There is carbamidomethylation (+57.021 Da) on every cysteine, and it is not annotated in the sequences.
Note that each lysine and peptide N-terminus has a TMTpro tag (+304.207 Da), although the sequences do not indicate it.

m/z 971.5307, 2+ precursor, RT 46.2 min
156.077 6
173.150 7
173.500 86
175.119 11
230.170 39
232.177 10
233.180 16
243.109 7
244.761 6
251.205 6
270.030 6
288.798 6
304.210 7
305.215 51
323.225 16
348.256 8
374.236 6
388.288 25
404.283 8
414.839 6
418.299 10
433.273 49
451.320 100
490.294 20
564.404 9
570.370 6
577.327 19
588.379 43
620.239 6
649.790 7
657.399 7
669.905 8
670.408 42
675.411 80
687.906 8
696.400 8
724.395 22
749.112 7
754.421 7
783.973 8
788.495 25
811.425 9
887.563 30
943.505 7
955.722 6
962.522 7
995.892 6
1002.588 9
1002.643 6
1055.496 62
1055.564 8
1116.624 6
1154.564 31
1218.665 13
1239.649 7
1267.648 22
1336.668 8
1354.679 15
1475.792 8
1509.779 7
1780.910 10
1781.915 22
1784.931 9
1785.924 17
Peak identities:
305.22 intact tag
433.27 b1
451.32 y1
490.29 b2
570.37 y2-H2O
577.33 b3
588.38 y2
657.40 y3-H2O
675.41 y3
696.40 a4
724.40 b4
788.50 y4
811.43 b5
887.56 y5
962.52 p-H2O++
1002.59 y6
1055.50 b7
1154.56 b8
1218.67 y8
1239.65 a9
1267.65 b9
1336.67 b10-H2O
1354.68 b10
1509.78 y11
Candidate peptides:
- QGSFSEDVISHK (prob. 99%)
PTMs: only the fixed ones
Formula: C73[13C]14H138N18[15N]4O27
Precursor error: +0.8 ppm
Share of listed intensity explained: 57%
Taxon: Rattus norvegicus
Observed mass: 1941.047 Da

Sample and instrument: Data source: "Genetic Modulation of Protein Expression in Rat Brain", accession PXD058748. Species: Rattus norvegicus. Experimental condition: material: whole brain. Protease used: trypsin. Recorded with HCD fragmentation (instrument: Orbitrap Fusion).